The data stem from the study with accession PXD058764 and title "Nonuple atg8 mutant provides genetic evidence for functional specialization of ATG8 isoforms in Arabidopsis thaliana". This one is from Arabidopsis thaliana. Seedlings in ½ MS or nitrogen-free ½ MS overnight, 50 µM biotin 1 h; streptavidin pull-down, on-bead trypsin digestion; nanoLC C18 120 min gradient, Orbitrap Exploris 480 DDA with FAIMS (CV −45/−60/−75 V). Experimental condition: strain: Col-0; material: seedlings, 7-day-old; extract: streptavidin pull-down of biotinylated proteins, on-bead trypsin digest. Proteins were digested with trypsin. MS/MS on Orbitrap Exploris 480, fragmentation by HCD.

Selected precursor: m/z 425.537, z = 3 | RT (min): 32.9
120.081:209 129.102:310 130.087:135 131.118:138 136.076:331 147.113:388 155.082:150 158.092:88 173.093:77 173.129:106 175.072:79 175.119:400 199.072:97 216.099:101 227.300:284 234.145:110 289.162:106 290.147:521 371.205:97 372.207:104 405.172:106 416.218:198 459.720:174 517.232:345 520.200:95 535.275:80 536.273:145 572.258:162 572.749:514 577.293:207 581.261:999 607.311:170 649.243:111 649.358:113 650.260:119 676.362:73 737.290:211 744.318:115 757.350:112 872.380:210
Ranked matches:
  IQDRLEDDDR	near certain
Chemical formula: C50H83N17O22
Monoisotopic mass: 1273.5899 Da
Share of listed intensity explained: 45%
Bonds covered: 8 of 9
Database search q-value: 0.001
Measured neutral mass: 1273.589 Da
What each peak is: y9^2 581.261, y2 290.147, y9-NH3^2 572.749, y1 175.119, y8^2 517.232, y7^2 459.720, y9-H2O^2 572.258, y6-H2O 744.318, y5 649.243, y3 405.172, y4 520.200, y1-NH3 158.092